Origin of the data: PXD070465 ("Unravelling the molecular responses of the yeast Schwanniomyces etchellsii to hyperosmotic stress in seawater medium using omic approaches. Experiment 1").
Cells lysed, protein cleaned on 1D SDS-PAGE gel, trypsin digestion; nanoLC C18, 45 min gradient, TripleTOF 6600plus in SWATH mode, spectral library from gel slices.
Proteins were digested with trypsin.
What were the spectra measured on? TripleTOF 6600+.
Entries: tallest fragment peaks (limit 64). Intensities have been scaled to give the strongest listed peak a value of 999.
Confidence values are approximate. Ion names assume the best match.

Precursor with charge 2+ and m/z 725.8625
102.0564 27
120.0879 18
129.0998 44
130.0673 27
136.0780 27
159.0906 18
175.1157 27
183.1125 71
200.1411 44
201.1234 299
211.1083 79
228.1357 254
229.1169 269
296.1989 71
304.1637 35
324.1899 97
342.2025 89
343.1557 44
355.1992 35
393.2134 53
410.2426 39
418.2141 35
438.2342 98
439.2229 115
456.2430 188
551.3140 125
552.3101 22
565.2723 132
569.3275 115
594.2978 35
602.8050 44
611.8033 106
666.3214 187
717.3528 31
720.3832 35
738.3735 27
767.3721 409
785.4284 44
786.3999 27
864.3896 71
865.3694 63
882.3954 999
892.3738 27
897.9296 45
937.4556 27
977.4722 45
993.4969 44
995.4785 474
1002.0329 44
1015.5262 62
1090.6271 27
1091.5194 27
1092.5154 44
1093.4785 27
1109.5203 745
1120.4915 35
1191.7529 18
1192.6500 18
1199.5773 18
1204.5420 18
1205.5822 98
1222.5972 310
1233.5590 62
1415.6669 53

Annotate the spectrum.
102.0564 is a(1), 175.1157 is y(1), 200.1411 is internal LN-CO, 201.1234 is a(2), 211.1083 is b(2)-H2O, 228.1357 is internal LN, 229.1169 is b(2), 304.1637 is y(2), 324.1899 is b(3)-H2O, 342.2025 is b(3), 438.2342 is b(4)-H2O, 439.2229 is b(4)-NH3, 456.2430 is b(4), 551.3140 is b(5)-H2O, 552.3101 is b(5)-NH3, 565.2723 is y(4), 569.3275 is b(5), 602.8050 is y(10)-H2O++, 611.8033 is y(10)++, 666.3214 is y(5), 717.3528 is parent-NH3++, 767.3721 is y(6), 864.3896 is y(7)-H2O, 865.3694 is y(7)-NH3, 882.3954 is y(7), 977.4722 is y(8)-H2O, 995.4785 is y(8), 1015.5262 is b(9)-H2O, 1091.5194 is y(9)-H2O, 1092.5154 is y(9)-NH3, 1109.5203 is y(9), 1205.5822 is y(10)-NH3, 1222.5972 is y(10)

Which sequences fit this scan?
EVLNLDTTFNER - confident

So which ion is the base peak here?
m/z 882.3954: y(7), the last 7 residues (DTTFNER), charge 1+.